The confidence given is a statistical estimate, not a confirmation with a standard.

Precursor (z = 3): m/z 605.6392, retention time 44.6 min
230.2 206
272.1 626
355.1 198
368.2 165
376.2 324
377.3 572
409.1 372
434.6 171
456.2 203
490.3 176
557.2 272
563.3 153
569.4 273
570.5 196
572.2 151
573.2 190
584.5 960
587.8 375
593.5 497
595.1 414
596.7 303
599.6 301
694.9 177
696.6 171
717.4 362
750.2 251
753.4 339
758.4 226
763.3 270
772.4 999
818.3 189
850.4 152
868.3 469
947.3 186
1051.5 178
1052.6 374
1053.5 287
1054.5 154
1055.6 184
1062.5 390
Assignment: (tmt)-IITC(cam)TEDGTWHPR
Match confidence: 0.99
Modified residues: a TMT 6/10/11-plex tag on the N-terminus and carbamidomethylation on C4
Calculated monoisotopic mass: 1813.8984 Da
Matched intensity: 53%
Annotated peaks: 272.1 y2, 368.2 y6-H2O(2+), 377.3 y6(2+), 409.1 y3, 434.6 y7(2+), 456.2 b2, 490.3 y8-H2O(2+), 557.2 b3, 595.1 y4, 599.6 precursor-H2O(3+), 694.9 b10-H2O(2+), 717.4 b4, 753.4 y6, 763.3 b11-H2O(2+), 772.4 b11(2+), 818.3 b5, 868.3 y7, 947.3 b6, 1062.5 b7

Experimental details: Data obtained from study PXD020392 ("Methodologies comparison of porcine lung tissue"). Organism(s): Sus scrofa domesticus. The sample: material: lung tissue; tmt mix: control and hydrogen sulfide inhalation lung samples; fraction: fraction 4. The proteins had been digested by trypsin. How were the spectra acquired? On Orbitrap Fusion Lumos, using CID. Fragment m/z values are accurate only to about 0.5.